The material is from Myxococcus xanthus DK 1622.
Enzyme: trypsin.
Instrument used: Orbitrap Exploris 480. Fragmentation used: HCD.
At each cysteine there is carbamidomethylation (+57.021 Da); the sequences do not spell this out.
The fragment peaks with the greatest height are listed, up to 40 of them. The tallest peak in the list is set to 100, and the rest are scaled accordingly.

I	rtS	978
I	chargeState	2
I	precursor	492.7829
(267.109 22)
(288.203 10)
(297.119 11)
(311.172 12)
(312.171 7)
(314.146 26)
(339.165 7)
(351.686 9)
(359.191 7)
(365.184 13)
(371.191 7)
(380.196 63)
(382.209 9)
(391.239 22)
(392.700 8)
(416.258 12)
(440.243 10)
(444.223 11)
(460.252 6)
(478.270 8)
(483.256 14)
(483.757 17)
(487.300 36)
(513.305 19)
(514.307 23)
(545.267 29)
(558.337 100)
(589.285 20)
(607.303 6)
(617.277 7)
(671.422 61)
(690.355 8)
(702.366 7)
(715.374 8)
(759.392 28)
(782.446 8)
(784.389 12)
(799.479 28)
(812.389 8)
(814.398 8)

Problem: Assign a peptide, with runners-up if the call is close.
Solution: ANQLAAQLR
P(correct): 99%
Not ruled out: none in contention

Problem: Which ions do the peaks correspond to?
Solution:
288.203,y2
297.119,b3-NH3
314.146,b3
416.258,y3
487.300,y4
558.337,y5
671.422,y6
782.446,y7-NH3
799.479,y7

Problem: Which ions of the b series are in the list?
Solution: b3.

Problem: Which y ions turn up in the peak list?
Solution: y2, y3, y4, y5, y6 and y7.

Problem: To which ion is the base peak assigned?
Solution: The peak at m/z 558.337 is y5: the last 5 residues (AAQLR), charge 1+.

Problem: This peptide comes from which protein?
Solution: Non-ribosomal peptide synthetase/polyketide synthase (MXAN_3779, Q1D5W2), residues 10258 to 10266.